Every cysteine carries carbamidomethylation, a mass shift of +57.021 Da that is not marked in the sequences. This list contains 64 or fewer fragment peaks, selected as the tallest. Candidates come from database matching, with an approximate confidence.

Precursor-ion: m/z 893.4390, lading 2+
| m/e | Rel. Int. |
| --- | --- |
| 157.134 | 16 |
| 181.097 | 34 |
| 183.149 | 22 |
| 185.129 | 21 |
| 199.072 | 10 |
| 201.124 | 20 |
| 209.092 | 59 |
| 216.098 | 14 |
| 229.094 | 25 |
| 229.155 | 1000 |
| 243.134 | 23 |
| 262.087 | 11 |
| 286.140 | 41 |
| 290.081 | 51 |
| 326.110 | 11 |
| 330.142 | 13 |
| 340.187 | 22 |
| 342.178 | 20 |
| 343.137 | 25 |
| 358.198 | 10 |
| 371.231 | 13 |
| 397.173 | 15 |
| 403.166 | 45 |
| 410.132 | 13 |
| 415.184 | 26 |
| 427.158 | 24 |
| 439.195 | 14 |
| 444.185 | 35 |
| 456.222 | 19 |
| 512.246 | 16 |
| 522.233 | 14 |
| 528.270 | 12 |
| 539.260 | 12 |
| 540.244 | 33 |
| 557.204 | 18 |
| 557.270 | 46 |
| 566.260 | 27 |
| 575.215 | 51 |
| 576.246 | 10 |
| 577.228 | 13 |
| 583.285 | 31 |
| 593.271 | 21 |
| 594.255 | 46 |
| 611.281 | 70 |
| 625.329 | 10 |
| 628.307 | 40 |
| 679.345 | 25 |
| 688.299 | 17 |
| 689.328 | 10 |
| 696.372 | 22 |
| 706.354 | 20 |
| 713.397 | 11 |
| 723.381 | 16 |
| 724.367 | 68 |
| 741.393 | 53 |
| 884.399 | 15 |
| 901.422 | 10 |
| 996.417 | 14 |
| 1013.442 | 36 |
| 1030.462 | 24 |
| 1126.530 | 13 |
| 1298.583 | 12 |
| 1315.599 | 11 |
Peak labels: 157.134 = a2, 185.129 = b2, 216.098 = internal TN, 229.094 = internal NN, 229.155 = y2, 243.134 = internal EL, 262.087 = internal CE-CO, 286.140 = internal LGD, 290.081 = internal CE, 330.142 = internal TNN, 340.187 = y3-H2O, 342.178 = internal NNI, 343.137 = internal NNN, 358.198 = y3, 403.166 = internal ICE, 415.184 = internal ELGD, 444.185 = internal TNNN, 456.222 = internal NNNI, 611.281 = b6-NH3, 628.307 = b6, 713.397 = a7, 723.381 = b7-H2O, 724.367 = b7-NH3, 741.393 = b7, 884.399 = b8-NH3, 901.422 = b8, 1013.442 = b9-NH3, 1030.462 = b9, 1126.530 = b10-NH3, 1298.583 = b12-NH3, 1315.599 = b12
Ranked matches:
#1 ALTNNNICELGDIEPL	99%
PTMs: only the fixed ones | Molecular formula: C75H124N20O28S | Precursor mass error: +1.1 ppm | Intensity explained: 72% | Backbone bonds with an ion: 8 of 15 | Species: Caenorhabditis elegans | Residues the ladder does not order: A1-L2, T3-N6, L10-D12, P15-L16

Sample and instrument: Sample species: Caenorhabditis elegans. Sample conditions: strain: syp-4::ha(ie29); gfp::cosa-1(meIs8); genotype: HA-tagged SYP-4, GFP-tagged COSA-1; material: meiotic nuclei from germline; time: young adult (48 hours after L1); medium: peptone-enriched nematode growth medium with E. coli OP50; treatment: bait: anti-HA antibody (SYP-4::HA); extract: anti-HA immunoprecipitation, in-gel digestion. The proteins were cleaved with chymotrypsin.